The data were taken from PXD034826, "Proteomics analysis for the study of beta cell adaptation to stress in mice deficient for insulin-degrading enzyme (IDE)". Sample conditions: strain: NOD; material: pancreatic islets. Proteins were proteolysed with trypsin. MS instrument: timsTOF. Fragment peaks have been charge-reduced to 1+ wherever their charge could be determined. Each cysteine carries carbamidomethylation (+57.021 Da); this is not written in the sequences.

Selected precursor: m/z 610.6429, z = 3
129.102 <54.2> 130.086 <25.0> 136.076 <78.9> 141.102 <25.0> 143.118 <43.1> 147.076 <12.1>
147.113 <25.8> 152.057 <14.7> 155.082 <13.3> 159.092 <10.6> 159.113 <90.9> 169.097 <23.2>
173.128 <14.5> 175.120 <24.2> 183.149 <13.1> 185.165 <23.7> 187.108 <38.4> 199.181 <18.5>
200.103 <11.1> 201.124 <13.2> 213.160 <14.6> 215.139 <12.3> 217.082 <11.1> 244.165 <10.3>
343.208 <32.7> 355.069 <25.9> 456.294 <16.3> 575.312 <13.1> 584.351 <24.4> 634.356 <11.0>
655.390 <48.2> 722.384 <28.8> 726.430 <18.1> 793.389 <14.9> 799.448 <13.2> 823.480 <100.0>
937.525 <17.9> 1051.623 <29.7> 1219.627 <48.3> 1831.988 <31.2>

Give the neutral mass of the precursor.
1828.907 Da = 3 × (m/z − 1.00728).

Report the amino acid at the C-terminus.
R, that is, arginine.

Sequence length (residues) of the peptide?
A total of 17 residues.

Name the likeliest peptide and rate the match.
SVTDYAQQNPAAQLPAR
Confidence in the match: confident

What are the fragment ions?
136.076 immonium Y; 159.113 a_2; 169.097 b_2-H2O; 173.128 int VT-CO; 175.120 y_1; 187.108 b_2; 200.103 int AQ; 201.124 int VT; 217.082 int TD; 343.208 y_3; 456.294 y_4; 584.351 y_5; 655.390 y_6; 726.430 y_7; 823.480 y_8; 937.525 y_9

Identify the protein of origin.
Unconventional myosin-VI (Myo6, E9PVU0), residues 1123 to 1139.

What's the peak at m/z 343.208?
m/z 343.208, ion y_3, the last 3 residues (PAR), charge 1+.

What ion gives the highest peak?
The ion observed at m/z 823.480 is y_8. It represents the last 8 residues (PAAQLPAR), charge 1+.

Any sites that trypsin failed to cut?
Zero missed sites.